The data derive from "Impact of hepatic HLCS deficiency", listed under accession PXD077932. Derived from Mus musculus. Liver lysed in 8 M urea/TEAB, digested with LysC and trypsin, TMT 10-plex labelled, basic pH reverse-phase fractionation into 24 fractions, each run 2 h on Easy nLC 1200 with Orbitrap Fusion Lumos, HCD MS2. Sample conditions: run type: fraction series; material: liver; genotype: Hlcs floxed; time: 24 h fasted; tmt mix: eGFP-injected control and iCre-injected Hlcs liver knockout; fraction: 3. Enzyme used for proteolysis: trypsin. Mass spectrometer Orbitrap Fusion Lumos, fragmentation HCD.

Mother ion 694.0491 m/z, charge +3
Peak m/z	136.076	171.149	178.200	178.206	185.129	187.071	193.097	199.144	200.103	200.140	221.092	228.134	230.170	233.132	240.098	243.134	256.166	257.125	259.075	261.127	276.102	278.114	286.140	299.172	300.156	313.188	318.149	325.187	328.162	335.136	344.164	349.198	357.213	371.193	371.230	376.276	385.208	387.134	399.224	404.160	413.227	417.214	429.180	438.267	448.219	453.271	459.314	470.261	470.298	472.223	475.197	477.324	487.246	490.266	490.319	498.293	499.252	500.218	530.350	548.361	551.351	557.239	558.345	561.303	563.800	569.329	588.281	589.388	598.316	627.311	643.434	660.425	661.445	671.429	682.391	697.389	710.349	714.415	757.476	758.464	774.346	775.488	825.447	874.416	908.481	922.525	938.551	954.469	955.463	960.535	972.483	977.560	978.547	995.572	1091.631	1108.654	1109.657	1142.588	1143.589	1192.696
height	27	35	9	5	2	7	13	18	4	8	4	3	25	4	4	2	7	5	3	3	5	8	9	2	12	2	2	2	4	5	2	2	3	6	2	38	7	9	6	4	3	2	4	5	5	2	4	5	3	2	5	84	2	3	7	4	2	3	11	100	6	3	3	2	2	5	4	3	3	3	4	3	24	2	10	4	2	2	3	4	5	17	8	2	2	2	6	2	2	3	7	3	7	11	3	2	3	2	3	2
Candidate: VVGELAQQM[+15.9949]IGYNLATK[+229.1629]
Certainty: 99%
PTMs: oxidation on M9 and a TMT 6/10/11-plex tag on K17 | Monoisotopic mass: 2079.1237 Da | Mass error: +0.8 ppm | Matched intensity: 81% | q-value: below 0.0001 | Source protein: Succinate--CoA ligase [GDP-forming] subunit beta, mitochondrial (Suclg2, Q9Z2I8) | Protein positions: 113-129 | Order not fixed by the main ion series: none
Peak assignments: {"y1": 376.276, "y2": 477.324, "y3": 548.361, "y4": 661.445, "y5": 775.488, "y6": 938.551, "y7": 995.572, "y8": 1108.654, "b2": 199.144, "b3": 256.166, "b4": 385.208, "b5": 498.293, "b6": 569.329, "b7": 697.389, "b8": 825.447, "b9": 972.483, "b11": 1142.588, "y2-18": 459.314, "y3-18": 530.350, "y4-18": 643.434, "y5-18": 757.476, "y5-17": 758.464, "y7-18": 977.560, "y7-17": 978.547, "y8-17": 1091.631, "b9-64": 908.481, "b9-18": 954.469, "b9-17": 955.463, "a2": 171.149, "a4": 357.213, "a5": 470.298, "int(LA)": 185.129, "int(GE)": 187.071, "int(GY-28)": 193.097, "int(AQ)": 200.103, "int(NL-28)": 200.140, "int(GY)": 221.092, "int(NL)": 228.134, "int(M[+15.9949]I-28)": 233.132, "int(EL)": 243.134, "int(QQ)": 257.125, "int(M[+15.9949]I)": 261.127, "int(QM[+15.9949])": 276.102, "int(YN)": 278.114, "int(VGE)": 286.140, "int(NLA)": 299.172, "int(GEL)": 300.156, "int(LAQ)": 313.188, "int(M[+15.9949]IG)": 318.149, "int(AQQ)": 328.162, "int(GYN)": 335.136, "int(GELA)": 371.193, "int(VGEL)": 399.224, "int(QQM[+15.9949])": 404.160, "int(IGYN)": 448.219, "int(AQQM[+15.9949])": 475.197, "imm(Y)": 136.076, "whole tag": 230.170, "b11 iso1": 1143.589}